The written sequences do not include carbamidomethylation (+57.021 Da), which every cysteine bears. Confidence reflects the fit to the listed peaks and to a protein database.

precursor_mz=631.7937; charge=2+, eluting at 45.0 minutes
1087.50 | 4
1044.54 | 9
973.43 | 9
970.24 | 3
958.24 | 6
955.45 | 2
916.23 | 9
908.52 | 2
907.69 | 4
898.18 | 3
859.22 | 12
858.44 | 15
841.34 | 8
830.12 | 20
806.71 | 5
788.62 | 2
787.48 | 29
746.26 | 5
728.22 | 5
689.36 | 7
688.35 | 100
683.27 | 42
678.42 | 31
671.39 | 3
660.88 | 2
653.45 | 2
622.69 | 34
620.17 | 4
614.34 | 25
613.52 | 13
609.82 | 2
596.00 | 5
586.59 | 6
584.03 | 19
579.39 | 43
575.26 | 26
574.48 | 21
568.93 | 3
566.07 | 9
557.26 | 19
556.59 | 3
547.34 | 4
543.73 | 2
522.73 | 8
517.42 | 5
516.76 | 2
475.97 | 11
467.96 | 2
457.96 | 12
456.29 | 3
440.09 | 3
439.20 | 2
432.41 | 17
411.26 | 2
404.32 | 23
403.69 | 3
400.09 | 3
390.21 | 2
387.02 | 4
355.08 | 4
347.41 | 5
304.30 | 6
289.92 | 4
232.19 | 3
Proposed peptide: SMADAVGGGLGGN(+0.98)R
Certainty: strong
Mods: deamidation on N13
Error: +0.6 ppm
Matched intensity: 58%
Neutral mass: 1261.573 Da
Annotated peaks:
m/z 404.32: y4
m/z 517.42: y5
m/z 574.48: y6
m/z 688.35: y8
m/z 787.48: y9
m/z 858.44: y10
m/z 1044.54: y12
m/z 522.73: y12 2+
m/z 475.97: b5
m/z 575.26: b6
m/z 746.26: b9
m/z 916.23: b11
m/z 579.39: y13-H2O 2+
m/z 728.22: b9-H2O
m/z 547.34: a6
m/z 557.26: b6-H2O or y6-NH3
m/z 614.34: b7-H2O or y7-NH3
m/z 973.43: y11 or b12
m/z 622.69: precursor-H2O 2+
m/z 788.62: y9 M+1

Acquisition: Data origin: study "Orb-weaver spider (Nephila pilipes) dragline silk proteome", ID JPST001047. The sample comes from Nephila pilipes. Conditions of this sample: material: dragline silk. Protease: trypsin. MS/MS acquired on LTQ Orbitrap. Fragments were measured at unit resolution, so match them within 0.5 m/z.